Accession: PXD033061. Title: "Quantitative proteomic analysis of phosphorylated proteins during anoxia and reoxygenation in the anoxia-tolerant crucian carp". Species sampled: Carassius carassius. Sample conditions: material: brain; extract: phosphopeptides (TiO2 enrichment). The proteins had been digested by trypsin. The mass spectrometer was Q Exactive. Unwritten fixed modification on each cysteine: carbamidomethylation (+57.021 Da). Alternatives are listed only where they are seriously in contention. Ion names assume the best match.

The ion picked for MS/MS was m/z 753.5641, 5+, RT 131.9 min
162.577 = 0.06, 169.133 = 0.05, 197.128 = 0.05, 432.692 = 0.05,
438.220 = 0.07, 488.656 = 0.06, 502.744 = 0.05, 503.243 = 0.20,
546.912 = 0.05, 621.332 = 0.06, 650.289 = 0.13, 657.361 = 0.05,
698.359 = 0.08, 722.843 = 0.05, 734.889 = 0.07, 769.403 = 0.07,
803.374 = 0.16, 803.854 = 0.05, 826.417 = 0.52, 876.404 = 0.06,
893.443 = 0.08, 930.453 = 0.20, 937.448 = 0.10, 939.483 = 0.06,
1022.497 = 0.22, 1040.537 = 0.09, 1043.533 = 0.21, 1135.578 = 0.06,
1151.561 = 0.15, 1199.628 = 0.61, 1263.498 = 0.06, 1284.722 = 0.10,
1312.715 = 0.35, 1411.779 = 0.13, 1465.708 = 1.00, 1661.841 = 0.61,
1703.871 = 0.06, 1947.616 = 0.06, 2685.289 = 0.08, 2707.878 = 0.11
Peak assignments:
y6 698.359
y7 769.403
y8 826.417
y9 939.483
y10 1040.537
y14^2 722.843
y16^2 876.404
b8 930.453
b9 1043.533
b11 1199.628
b12 1312.715
b13 1411.779
b33^3 1151.561
y28-H2O^2 1465.708
a12 1284.722
Peptide matches:
  AQQHTHLNIVGLVGSIDNDFCGTDMTIGADSALHR (fairly confident, 90%)
Modified residues: only the fixed ones
Elemental formula: C158H251N49O54S2
Bonds covered: 13 of 34
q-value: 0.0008
Termini: one end was not made by the enzyme